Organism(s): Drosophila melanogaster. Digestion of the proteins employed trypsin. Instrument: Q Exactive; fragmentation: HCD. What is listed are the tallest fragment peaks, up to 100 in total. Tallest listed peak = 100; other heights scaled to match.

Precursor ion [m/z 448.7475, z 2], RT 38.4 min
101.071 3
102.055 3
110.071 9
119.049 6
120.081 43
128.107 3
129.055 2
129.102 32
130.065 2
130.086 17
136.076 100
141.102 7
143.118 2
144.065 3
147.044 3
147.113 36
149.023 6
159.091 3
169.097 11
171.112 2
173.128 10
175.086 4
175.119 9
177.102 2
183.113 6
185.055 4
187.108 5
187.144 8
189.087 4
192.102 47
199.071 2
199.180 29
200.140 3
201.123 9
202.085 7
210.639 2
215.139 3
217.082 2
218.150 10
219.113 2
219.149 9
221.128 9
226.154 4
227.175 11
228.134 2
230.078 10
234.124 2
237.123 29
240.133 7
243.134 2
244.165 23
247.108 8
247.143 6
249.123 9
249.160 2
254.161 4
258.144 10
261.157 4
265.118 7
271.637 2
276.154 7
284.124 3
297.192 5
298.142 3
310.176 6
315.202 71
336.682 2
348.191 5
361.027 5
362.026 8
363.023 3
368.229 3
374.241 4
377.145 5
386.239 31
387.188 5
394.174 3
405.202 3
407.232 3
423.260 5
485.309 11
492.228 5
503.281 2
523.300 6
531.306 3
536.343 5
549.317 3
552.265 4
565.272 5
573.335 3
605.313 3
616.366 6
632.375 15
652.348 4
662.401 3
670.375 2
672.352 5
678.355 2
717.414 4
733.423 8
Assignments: 147.113 = y1 +K | 218.150 = y2 +A | 315.202 = y3 +P | 386.239 = y4 +A | 485.309 = y5 +V | 632.375 = y6 +F | 733.423 = y7 +T | 265.118 = b2 +YT | 129.102 = y1-H2O | 130.086 = y1-NH3 | 200.140 = y2-H2O | 201.123 = y2-NH3 | 297.192 = y3-H2O | 368.229 = y4-H2O | 247.108 = b2-H2O | 394.174 = b3-H2O | 237.123 = a2 | 141.102 = AP-CO internal | 143.118 = VA-CO internal | 169.097 = AP internal | 171.112 = VA internal | 219.149 = FV-CO internal | 221.128 = TF-CO internal | 240.133 = APA internal | 247.143 = FV internal | 249.123 = TF internal | 348.191 = TFV internal | 120.081 = imm F | 136.076 = imm Y
Proposed sequence: YTFVAPAK - secure
PTMs: none; Elemental formula: C44H65N9O11; Monoisotopic mass: 895.4804 Da; Precursor mass error: +0.1 ppm; Explained intensity: 56%; Bond coverage: 7 of 7; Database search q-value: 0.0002; Organism: Drosophila melanogaster; Measured neutral mass: 895.480 Da; Order not shown by the fragments: none